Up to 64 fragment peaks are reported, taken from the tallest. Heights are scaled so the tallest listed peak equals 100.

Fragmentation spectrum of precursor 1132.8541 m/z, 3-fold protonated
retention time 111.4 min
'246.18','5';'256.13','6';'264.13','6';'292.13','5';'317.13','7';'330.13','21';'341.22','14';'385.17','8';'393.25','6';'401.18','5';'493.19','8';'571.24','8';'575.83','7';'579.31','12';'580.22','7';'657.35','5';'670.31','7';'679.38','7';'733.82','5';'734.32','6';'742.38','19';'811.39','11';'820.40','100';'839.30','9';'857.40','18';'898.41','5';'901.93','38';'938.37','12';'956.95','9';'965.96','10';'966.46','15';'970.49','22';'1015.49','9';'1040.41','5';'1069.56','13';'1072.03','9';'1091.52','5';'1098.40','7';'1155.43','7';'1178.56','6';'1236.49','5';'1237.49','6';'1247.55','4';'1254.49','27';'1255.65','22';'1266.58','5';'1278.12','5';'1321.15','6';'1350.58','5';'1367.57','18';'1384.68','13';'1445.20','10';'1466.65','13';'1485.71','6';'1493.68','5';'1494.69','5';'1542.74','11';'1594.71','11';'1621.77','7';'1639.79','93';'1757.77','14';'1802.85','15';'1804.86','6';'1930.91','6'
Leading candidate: DVDYSSGDVC[Carbamidomethyl]GVLVQYPGTEGEVLDYGEFVK
Chance of being right: 99%
Also possible: none in contention
Formula: C150H222N34O54S | Calculated mass: 3395.5391 Da | Matched intensity: 83% | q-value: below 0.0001 | Order taken from the database: D1-D3, S6-D8, E20-E22, G27-E28, V30-K31
Peak identities:
| m/z | ion |
|---|---|
| 820.40 | y15^2+ |
| 1639.79 | y15 |
| 901.93 | y16^2+ |
| 1254.49 | b12 |
| 970.49 | y8 |
| 330.13 | b3 |
| 742.38 | y6 |
| 1367.57 | b13 |
| 857.40 | y7 |
| 966.46 | y17^2+ isotope |
| 1802.85 | y16 |
| 1757.77 | b16 |
| 341.22 | int. LVQ |
| 1069.56 | y9 |
| 1384.68 | y12 |
| 1466.65 | b14 |
| 938.37 | b9 |
| 579.31 | y5 |
| 811.39 | y15-H2O^2+ |
| 1542.74 | y14 |
| 1594.71 | b15 |
| 965.96 | y17^2+ |
| 1072.03 | y19^2+ |
| 1015.49 | y18^2+ |
| 956.95 | y17-H2O^2+ |
| 839.30 | b8 |
| 493.19 | b4 |
| 385.17 | int. PGTE |
| 571.24 | int. PGTEGE |
| 1155.43 | b11 |
| 1621.77 | y15-H2O |
| 580.22 | b5 |
| 1098.40 | b10 |
| 317.13 | int. VC[Carbamidomethyl]G |
| 256.13 | int. PGT |
| 1930.91 | y17 |
| 264.13 | int. QY-CO |
| 393.25 | y3 |
| 1485.71 | y13 |
| 1237.49 | b12-H2O isotope |
| 1236.49 | b12-H2O |
| 246.18 | y2 |
| 292.13 | int. QY |

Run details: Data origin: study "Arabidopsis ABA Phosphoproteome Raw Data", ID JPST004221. The sample material stems from Arabidopsis thaliana. Sample details: strain: Col-0; genotype: wild type; material: shoot; treatment: abscisic acid (ABA); dose: 50 µM; time: 90 min; extract: phosphopeptide enrichment (HAMMOC). The digestion used trypsin. MS/MS on Q Exactive, fragmentation by HCD.